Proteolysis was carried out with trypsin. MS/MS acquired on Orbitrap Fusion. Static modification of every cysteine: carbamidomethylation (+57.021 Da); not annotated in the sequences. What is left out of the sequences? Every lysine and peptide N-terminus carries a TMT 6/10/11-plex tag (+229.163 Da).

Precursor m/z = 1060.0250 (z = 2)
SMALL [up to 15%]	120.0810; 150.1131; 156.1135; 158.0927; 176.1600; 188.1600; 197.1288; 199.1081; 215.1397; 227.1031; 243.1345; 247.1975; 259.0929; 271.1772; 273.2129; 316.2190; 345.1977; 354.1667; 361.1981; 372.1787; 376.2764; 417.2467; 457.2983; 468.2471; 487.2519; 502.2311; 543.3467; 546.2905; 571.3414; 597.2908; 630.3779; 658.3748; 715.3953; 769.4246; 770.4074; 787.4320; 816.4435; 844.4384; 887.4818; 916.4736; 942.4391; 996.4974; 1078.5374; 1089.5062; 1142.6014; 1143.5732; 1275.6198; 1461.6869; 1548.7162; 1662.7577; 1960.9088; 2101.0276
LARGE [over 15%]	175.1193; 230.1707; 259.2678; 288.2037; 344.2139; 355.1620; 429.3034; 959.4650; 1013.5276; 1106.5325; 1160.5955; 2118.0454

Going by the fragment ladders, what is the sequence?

Precursor (2+) at m/z 1060.0250: neutral mass 2118.035 Da.

y series read C-terminus first; origin at water plus a proton (19.018):
y1 175.1193: +156.1015 = R
y2 288.2037: +113.0844 = L/I
y3 417.2467: +129.0430 = E
y4 546.2905: +129.0438 = E
y6 787.4320: +241.1415 = perhaps L/I + Q (order unknown)
y7 916.4736: +129.0416 = E
y8 1013.5276: +97.0540 = P
y9 1160.5955: +147.0679 = F
y10 1275.6198: +115.0243 = D
y(n) 1461.6869: +186.0671 = perhaps W, or A + D, or E + G (order unknown)
y(n) 1548.7162: +87.0293 = S
y(n) 1662.7577: +114.0415 = N
MH+ - last y ion: 456.29 = perhaps A + R, or L/I + N, or Q + V, after taking off the terminal +229.16 (order unknown)

b fragments, read from the N-terminus, starting with one proton (1.007):
b1 344.2139: +343.2066 = N with the terminal +229.16
b2 457.2983: +113.0844 = L/I
b3 571.3414: +114.0431 = N
b4 658.3748: +87.0334 = S
b5 715.3953: +57.0205 = G
b6 844.4384: +129.0431 = E
b7 959.4650: +115.0266 = D
b8 1106.5325: +147.0675 = F

Partial sequence: NLNSGEDFPE[241.1415 Da]EELR. Leu and Ile weigh the same, so both are written L.

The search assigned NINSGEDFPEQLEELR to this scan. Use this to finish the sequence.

241.1415: QL, 241.143 by calculation
Peptide mass: 2118.043 Da (calculated).

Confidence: confident, 99%
Peak identities: {"175.1193": "y1", "288.2037": "y2", "417.2467": "y3", "546.2905": "y4", "787.4320": "y6", "916.4736": "y7", "1013.5276": "y8", "1160.5955": "y9", "1275.6198": "y10", "1461.6869": "y12", "1548.7162": "y13", "1662.7577": "y14", "344.2139": "b1", "457.2983": "b2", "571.3414": "b3", "658.3748": "b4", "715.3953": "b5", "844.4384": "b6", "959.4650": "b7", "1106.5325": "b8", "158.0927": "y1-NH3", "271.1772": "y2-NH3", "769.4246": "y6-H2O", "770.4074": "y6-NH3", "996.4974": "y8-NH3", "1143.5732": "y9-NH3", "942.4391": "b7-NH3", "1089.5062": "b8-NH3", "316.2190": "a1", "429.3034": "a2", "543.3467": "a3", "630.3779": "a4", "816.4435": "a6", "1078.5374": "a8", "199.1081": "internal PE-CO", "215.1397": "internal LE-CO", "227.1031": "internal PE", "243.1345": "internal LE", "259.0929": "internal EE", "354.1667": "internal LEE-H2O", "355.1620": "internal PEQ", "372.1787": "internal LEE", "468.2471": "internal PEQL", "502.2311": "internal FPEQ", "597.2908": "internal PEQLE", "120.0810": "imm. F", "230.1707": "whole tag"}